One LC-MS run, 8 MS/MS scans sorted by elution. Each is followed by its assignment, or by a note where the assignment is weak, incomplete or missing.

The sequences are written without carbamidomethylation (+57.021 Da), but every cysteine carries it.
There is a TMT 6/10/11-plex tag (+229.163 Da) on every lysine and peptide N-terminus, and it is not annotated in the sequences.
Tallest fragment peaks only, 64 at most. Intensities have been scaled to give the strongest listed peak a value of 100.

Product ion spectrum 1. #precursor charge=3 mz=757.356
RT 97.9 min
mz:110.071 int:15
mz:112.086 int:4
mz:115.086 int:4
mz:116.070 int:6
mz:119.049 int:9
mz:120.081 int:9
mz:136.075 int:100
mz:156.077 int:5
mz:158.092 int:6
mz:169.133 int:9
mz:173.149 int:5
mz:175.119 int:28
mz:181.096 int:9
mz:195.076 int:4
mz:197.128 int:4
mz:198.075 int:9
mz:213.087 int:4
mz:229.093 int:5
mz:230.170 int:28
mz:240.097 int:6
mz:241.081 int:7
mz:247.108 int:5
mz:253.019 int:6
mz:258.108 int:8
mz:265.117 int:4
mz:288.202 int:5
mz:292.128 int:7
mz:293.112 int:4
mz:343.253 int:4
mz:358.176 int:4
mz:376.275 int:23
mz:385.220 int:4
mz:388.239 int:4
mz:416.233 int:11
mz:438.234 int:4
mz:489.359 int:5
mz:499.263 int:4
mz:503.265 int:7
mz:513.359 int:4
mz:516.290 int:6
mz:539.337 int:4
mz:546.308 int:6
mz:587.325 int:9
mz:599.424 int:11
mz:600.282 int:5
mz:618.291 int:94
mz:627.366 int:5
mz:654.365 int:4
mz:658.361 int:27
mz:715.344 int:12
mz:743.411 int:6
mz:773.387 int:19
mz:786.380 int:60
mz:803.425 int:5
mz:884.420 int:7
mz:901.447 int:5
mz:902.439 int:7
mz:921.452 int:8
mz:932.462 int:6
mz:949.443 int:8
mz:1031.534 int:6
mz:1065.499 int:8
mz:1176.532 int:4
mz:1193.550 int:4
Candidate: GESDPAYQQYQ(+0.98)DAANNLR - 85% / GESDPAYQQ(+0.98)YQDAANNLR - 5%
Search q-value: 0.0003
Source protein: Protein disulfide-isomerase A4 (PDIA4, P13667)
Protein positions: 314-331
Species: Homo sapiens
Stretches of unproven order: G1-E2, Y10-Q11
Explained peaks (best match):
136.075 → imm Y
618.291 → b4
786.380 → b6
175.119 → y1
230.170 → tag ion
658.361 → y6
773.387 → y7
715.344 → b5
416.233 → b2
587.325 → y5
921.452 → a7
258.108 → internal-DAA
949.443 → b7
1065.499 → y9
292.128 → internal-YQ
503.265 → b3
884.420 → y8-H2O
158.092 → y1-NH3
516.290 → y4
288.202 → y2
229.093 → internal-NN
600.282 → b4-H2O
213.087 → internal-DP
112.086 → imm R-NH3
293.112 → internal-YQ(+0.98)
388.239 → a2
385.220 → y3-NH3
1193.550 → y10
265.117 → internal-YQ(+0.98)-CO
499.263 → y4-NH3
1176.532 → y10-NH3

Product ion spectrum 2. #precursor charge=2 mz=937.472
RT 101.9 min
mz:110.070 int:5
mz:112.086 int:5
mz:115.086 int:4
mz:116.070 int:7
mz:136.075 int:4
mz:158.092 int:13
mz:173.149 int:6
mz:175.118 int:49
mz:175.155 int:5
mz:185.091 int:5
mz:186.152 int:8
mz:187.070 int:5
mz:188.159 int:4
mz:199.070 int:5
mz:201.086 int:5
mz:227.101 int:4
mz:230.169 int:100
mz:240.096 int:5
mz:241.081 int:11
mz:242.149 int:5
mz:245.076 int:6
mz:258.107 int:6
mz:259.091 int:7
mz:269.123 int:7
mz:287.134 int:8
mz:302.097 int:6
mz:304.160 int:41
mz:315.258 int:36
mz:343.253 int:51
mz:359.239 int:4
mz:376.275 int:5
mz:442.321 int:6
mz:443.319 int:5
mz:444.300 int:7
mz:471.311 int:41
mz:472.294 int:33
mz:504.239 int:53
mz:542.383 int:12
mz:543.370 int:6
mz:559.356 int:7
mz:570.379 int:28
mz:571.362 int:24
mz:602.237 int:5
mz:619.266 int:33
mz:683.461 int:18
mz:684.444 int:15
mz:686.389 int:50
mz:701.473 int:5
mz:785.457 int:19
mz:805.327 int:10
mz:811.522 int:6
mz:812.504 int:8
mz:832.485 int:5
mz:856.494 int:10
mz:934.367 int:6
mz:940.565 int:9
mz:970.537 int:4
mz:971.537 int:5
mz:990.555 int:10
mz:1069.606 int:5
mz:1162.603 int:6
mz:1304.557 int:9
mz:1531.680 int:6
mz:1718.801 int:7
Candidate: IQVLQQ(+0.98)Q(+0.98)ADDAEER - 50% / IQVLQ(+0.98)QQ(+0.98)ADDAEER - 45%
Explained peaks (best match):
230.169 → tag ion
504.239 → y4
343.253 → b1
175.118 → y1
304.160 → y2
471.311 → b2
315.258 → a1
619.266 → y5
570.379 → b3
683.461 → b4
158.092 → y1-NH3
542.383 → a3
805.327 → y7
940.565 → b6
1304.557 → y11
287.134 → y2-NH3
259.091 → internal-Q(+0.98)Q(+0.98)
302.097 → internal-ADD
934.367 → y8
1531.680 → y13
258.107 → internal-QQ(+0.98)
811.522 → b5
443.319 → a2
1069.606 → b7
242.149 → internal-LQ
201.086 → internal-Q(+0.98)A
187.070 → internal-AD
112.086 → imm R-NH3
602.237 → y5-NH3

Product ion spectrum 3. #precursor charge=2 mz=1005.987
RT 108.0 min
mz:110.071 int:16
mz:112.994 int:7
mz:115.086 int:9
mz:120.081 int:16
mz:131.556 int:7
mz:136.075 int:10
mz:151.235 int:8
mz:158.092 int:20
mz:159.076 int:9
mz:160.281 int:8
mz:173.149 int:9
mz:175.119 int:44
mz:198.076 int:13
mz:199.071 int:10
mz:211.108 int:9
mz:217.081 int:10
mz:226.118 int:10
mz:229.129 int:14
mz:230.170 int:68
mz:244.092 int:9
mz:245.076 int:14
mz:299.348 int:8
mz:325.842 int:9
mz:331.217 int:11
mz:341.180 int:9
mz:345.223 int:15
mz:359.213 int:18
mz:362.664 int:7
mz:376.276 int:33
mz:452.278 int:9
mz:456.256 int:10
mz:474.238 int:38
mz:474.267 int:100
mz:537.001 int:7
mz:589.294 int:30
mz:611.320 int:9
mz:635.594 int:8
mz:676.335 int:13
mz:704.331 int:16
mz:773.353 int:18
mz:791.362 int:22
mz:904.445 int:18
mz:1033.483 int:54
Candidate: EDTESLEIFQ(+0.98)N(+0.98)EVAR - 95%
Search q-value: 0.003
Source protein: Endoplasmic reticulum resident protein 44 (ERP44, Q9BS26)
Protein positions: 271-285
Species: Homo sapiens
Stretches of unproven order: T3-E4, I8-Q10, V13-A14
Explained peaks:
474.267 → y4
230.170 → tag ion
1033.483 → b7
175.119 → y1
474.238 → b2
589.294 → y5
791.362 → b5
158.092 → y1-NH3
904.445 → b6
359.213 → b1
773.353 → b5-H2O
120.081 → imm F
704.331 → b4
345.223 → y3
229.129 → y2-NH3
245.076 → internal-Q(+0.98)N(+0.98)
676.335 → a4
331.217 → a1
456.256 → y4-H2O
199.071 → internal-DT-H2O
217.081 → internal-DT

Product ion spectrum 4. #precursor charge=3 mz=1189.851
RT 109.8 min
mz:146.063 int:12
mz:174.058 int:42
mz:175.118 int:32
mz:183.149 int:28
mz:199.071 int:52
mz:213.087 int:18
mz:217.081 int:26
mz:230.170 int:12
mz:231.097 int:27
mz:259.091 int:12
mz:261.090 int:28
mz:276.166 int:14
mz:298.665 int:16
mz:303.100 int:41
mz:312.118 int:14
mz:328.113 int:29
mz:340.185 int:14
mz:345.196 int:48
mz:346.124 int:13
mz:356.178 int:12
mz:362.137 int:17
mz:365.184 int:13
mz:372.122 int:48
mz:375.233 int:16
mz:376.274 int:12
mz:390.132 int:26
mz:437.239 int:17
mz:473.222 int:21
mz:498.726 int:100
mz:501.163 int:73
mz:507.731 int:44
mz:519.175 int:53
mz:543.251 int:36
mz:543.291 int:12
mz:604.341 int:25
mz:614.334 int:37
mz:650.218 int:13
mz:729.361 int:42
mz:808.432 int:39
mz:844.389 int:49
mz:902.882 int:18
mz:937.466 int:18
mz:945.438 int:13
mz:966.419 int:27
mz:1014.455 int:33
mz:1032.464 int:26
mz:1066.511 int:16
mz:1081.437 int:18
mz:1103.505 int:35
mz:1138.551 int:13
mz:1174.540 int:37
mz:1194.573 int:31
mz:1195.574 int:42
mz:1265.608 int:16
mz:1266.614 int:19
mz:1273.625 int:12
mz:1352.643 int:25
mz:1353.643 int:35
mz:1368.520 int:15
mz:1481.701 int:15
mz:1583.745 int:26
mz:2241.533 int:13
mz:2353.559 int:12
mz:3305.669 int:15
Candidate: DPTADDTSAAVTEEMPPLEGDDDTSRMEEVD - 90%
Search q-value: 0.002
Source protein: Heat shock protein HSP 90-alpha (HSP90AA1, P07900)
Protein positions: 702-732
Species: Homo sapiens
Stretches of unproven order: P2-T3, V11-M15, P16-E19, G20-D22, T24-D31
Explained peaks:
844.389 → b6
345.196 → b1
372.122 → internal-EEM-H2O
729.361 → b5
1174.540 → b10
614.334 → b4
1103.505 → b9
1014.455 → b8-H2O
966.419 → y8
390.132 → internal-EEM
1032.464 → b8
1081.437 → y9
902.882 → y16(2+)
437.239 → internal-PPLE
1368.520 → y12
340.185 → internal-PLE
945.438 → b7
230.170 → tag ion
543.291 → b3

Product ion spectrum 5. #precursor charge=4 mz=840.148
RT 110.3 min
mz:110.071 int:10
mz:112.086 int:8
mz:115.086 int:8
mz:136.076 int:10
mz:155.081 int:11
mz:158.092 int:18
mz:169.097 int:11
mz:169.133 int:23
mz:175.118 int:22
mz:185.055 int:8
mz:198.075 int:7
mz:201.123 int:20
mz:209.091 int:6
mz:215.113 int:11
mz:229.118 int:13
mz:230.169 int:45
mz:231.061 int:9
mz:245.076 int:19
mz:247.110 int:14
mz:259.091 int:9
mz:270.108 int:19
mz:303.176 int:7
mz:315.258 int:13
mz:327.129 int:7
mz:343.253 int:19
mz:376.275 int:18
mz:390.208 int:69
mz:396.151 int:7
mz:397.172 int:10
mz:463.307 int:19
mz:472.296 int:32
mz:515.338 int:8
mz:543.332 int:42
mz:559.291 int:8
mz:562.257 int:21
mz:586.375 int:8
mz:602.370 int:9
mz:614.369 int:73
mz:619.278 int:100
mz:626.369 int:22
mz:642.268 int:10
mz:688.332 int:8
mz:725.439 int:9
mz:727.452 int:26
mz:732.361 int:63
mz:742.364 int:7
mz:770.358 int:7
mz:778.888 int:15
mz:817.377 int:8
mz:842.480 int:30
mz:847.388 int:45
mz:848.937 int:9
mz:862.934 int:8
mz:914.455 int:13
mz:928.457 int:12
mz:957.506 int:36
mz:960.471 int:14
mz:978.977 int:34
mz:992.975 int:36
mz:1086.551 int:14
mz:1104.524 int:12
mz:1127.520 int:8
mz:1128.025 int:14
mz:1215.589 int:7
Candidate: LQ(+0.98)AALDDEEAGGRPAMEPGN(+0.98)GSLDLGGDSAGR - 99%
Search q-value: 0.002
Source protein: Heterogeneous nuclear ribonucleoprotein U (HNRNPU, Q00839)
Protein positions: 38-69
Species: Homo sapiens
Stretches of unproven order: A10-R13, P14-A15, P18-N20, G21-S22, G27-D28, A30-G31
Explained peaks:
619.278 → y7
614.369 → b4
390.208 → y4
732.361 → y8
847.388 → y9
230.169 → tag ion
543.332 → b3
957.506 → b7
992.975 → b17(2+)
472.296 → b2
842.480 → b6
727.452 → b5
175.118 → y1
562.257 → y6
201.123 → internal-SL
270.108 → internal-PGN(+0.98)
343.253 → b1
245.076 → internal-DE
158.092 → y1-NH3
778.888 → b13(2+)
1086.551 → b8
960.471 → y10
1128.025 → b20(2+) iso1
315.258 → a1
229.118 → internal-LD
1104.524 → y12
928.457 → b16(2+)
215.113 → y2-NH3
169.097 → internal-PA
155.081 → internal-PG
259.091 → internal-EE
231.061 → internal-DD
1127.520 → b20(2+)
586.375 → a4
862.934 → b15(2+)
112.086 → imm R-NH3
515.338 → a3
1215.589 → b9
327.129 → internal-PGN(+0.98)G
303.176 → y3

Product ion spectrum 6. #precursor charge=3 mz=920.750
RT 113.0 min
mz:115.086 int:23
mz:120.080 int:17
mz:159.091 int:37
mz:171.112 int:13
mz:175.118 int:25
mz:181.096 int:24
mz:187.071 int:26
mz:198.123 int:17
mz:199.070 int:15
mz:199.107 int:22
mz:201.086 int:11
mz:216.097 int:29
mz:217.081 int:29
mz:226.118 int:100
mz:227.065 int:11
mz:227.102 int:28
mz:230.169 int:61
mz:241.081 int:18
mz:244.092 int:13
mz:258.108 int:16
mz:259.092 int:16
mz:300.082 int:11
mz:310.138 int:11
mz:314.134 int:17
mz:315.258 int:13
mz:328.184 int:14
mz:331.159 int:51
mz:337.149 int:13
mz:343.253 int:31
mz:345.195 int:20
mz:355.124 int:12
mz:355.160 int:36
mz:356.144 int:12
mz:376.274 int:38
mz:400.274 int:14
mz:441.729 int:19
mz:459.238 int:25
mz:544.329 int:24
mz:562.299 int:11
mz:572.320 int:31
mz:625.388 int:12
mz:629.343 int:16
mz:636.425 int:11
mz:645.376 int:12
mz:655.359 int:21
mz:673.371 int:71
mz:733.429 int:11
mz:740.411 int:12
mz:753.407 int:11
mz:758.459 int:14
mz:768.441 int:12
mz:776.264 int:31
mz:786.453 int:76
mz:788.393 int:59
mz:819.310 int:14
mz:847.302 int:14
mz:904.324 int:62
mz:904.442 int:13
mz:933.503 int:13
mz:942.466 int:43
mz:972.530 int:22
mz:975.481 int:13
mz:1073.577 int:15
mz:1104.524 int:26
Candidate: DNLTLWTADN(+0.98)AGEEGGEAPQ(+0.98)EPQS - 65% / DNLTLWTADN(+0.98)AGEEGGEAPQEPQS as its M+1 isotope - 10%
Explained peaks (best match):
786.453 → b5
673.371 → b4
230.169 → tag ion
331.159 → y3
159.091 → imm W
355.160 → internal-EPQ
572.320 → b3
216.097 → y2-H2O
217.081 → y2-NH3
459.238 → b2
544.329 → a3
972.530 → b6
655.359 → b4-H2O
345.195 → b1
314.134 → y3-NH3
258.108 → internal-AGE
1073.577 → b7
758.459 → a5
337.149 → internal-EPQ-H2O
244.092 → internal-N(+0.98)AG
645.376 → a4
356.144 → internal-PQ(+0.98)E
768.441 → b5-H2O

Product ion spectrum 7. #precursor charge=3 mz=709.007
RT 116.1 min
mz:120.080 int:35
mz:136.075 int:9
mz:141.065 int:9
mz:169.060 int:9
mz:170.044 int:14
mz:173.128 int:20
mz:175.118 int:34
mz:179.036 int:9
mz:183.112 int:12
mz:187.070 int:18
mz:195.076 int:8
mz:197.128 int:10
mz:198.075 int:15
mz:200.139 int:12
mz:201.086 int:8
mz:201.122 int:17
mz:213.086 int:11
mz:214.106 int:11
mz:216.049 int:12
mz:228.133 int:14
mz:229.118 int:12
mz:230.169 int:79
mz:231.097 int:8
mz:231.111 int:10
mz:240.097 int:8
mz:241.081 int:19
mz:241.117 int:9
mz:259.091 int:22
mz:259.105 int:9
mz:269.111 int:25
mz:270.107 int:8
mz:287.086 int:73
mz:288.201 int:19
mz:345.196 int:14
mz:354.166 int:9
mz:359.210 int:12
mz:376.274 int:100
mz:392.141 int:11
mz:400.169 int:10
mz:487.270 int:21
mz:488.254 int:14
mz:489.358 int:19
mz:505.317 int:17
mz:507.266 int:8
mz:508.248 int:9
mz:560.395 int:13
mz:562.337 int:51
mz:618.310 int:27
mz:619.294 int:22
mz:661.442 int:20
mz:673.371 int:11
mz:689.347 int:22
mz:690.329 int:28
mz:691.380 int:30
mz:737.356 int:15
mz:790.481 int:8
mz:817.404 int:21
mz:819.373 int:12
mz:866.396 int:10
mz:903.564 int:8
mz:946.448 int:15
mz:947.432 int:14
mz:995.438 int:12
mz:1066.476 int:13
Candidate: EQMAQQ(+0.98)LAEETQGFQ(+0.98)R - 50% / EQMAQQ(+0.98)LAEETQ(+0.98)GFQR - 45%
Source protein: Plectin (PLEC, Q15149)
Protein positions: 2488-2503
Species: Homo sapiens
Explained peaks (best match):
230.169 → tag ion
120.080 → imm F
175.118 → y1
618.310 → b3
689.347 → b4
487.270 → b2
817.404 → b5
737.356 → y6
946.448 → b6
1066.476 → y9
359.210 → b1
995.438 → y8
866.396 → y7
508.248 → y4

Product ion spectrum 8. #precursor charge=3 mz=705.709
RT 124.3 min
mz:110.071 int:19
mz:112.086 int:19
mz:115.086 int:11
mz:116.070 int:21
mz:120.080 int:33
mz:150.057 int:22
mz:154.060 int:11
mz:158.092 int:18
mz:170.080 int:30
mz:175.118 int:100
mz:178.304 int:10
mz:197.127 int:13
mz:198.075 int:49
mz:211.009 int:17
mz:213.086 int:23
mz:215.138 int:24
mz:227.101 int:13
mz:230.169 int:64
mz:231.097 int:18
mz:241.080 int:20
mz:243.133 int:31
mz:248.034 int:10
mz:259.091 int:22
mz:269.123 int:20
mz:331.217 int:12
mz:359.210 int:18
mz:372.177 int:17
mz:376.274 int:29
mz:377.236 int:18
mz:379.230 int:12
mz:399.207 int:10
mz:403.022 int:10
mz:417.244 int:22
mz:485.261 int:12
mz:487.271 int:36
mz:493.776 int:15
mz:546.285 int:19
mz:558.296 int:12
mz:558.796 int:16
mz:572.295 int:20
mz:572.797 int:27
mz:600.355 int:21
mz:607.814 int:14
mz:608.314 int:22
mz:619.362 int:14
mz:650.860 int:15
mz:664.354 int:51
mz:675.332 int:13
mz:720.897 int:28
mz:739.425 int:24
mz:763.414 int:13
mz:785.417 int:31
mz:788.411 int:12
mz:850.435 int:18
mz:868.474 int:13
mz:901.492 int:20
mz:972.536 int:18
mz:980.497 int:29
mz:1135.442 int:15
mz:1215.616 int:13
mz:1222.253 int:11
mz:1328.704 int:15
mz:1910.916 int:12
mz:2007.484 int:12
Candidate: EQLRQ(+0.98)EQ(+0.98)ALLEEIER - 95%
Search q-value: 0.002
Source protein: Plectin (PLEC, Q15149)
Protein positions: 1383-1397
Species: Homo sapiens
Stretches of unproven order: R4-Q7, I13-E14
Explained peaks:
175.118 → y1
230.169 → tag ion
664.354 → b9(2+)
487.271 → b2
785.417 → b11(2+)
720.897 → b10(2+)
572.797 → b7(2+) iso1
739.425 → b4-NH3
417.244 → y3
600.355 → b3
572.295 → b7(2+)
901.492 → y7
112.086 → imm R-NH3
546.285 → y4
158.092 → y1-NH3
359.210 → b1
972.536 → y8
372.177 → internal-LEE
607.814 → b8(2+)
675.332 → y5
868.474 → b5-NH3
485.261 → internal-LLEE
331.217 → a1
788.411 → y6

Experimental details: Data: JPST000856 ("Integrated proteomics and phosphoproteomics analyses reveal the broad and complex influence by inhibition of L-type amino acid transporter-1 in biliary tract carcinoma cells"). Species: Homo sapiens. Recorded for this sample: strain: HuCCT1; material: biliary tract cancer cells; extract: whole proteome. Digested with trypsin. Tandem mass spectra were obtained on Q Exactive.